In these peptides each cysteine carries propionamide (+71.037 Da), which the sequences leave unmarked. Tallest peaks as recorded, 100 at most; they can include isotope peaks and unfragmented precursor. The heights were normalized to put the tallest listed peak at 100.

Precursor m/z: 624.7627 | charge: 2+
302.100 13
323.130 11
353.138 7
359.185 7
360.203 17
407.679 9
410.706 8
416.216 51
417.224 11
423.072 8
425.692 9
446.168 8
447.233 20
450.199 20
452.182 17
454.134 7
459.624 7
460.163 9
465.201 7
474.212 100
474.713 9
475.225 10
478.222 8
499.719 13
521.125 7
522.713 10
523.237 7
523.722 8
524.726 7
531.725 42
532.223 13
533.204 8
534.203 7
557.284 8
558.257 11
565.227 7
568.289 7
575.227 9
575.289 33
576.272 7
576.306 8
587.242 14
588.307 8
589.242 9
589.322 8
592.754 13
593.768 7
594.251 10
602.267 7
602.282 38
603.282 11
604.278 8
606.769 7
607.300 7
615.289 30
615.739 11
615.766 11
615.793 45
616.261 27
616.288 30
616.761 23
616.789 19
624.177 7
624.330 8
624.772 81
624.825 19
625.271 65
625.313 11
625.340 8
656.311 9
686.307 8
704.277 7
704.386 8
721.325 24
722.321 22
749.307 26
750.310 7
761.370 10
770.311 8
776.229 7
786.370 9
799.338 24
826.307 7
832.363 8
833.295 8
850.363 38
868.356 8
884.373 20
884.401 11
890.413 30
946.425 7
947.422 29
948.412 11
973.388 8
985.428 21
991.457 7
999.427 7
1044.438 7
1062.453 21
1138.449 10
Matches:
#1 ADDPTM[+15.9949]GEGPDK [very strong]
Modified residues: oxidation on M6
Molecular formula: C49H77N13O23S
Monoisotopic mass: 1247.4976 Da
Precursor error: +10.6 ppm
Cleavages seen: 7 of 11
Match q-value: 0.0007
Precursor neutral mass: 1247.511 Da
Order taken from the database: G7-E8, G9-K12
Fragment ions:
| m/z | ion |
|---|---|
| 474.21 | y9^2 |
| 416.22 | y4 |
| 531.73 | y10^2 |
| 850.36 | y8 |
| 602.28 | y6 |
| 947.42 | y9 |
| 749.31 | y7 |
| 1062.45 | y10 |
| 532.22 | y10^2 isotope |
| 302.10 | b3 |
| 603.28 | y6 isotope |
| 615.77 | precursor-H2O^2 |
| 417.22 | y4 isotope |
| 522.71 | y10-H2O^2 |
| 474.71 | y9^2 isotope |
| 589.24 | y11^2 |
| 425.69 | y8^2 |
| 786.37 | y8-CH4SO |
| 832.36 | y8-H2O |
| 833.30 | b8 |
| 1044.44 | y10-H2O |
| 465.20 | y9-H2O^2 |
| 750.31 | y7 isotope |
Probably co-isolated: QQTEWQSGQR, charge 2, m/z 624.29; its peaks: y3 360.20, y4 447.23, y6 761.37, y7 890.41

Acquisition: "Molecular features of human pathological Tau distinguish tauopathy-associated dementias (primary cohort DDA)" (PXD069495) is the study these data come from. The sample was taken from Homo sapiens. Enzyme used for proteolysis: trypsin. Instrument of acquisition: timsTOF Pro.